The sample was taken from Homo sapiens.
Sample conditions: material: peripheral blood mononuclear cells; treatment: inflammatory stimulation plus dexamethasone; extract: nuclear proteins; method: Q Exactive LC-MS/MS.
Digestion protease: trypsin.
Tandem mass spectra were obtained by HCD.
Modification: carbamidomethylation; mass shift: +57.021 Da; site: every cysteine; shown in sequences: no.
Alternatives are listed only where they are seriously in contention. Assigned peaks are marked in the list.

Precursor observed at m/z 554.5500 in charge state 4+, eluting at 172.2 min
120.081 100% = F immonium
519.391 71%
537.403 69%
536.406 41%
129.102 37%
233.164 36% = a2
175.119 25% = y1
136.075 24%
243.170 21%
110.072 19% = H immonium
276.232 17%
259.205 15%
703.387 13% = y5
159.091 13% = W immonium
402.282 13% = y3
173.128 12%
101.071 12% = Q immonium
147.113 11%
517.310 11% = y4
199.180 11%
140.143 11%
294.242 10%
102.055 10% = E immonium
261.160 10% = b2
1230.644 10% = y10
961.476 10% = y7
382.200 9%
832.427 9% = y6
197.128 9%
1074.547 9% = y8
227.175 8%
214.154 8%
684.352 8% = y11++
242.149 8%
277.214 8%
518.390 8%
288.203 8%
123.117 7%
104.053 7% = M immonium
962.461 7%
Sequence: FLQLLMTHGVLEEWDVKR via the M+1 peak
Est. probability: 0.90
Other candidates: none
Calculated mass: 2213.1667 Da
Matched intensity: 42%
From protein: Non-structural maintenance of chromosomes element 1 homolog (NSMCE1, Q8WV22)
Residues: 18-35
Taxon: Homo sapiens
Precursor neutral mass: 2214.171 Da (M+1 peak)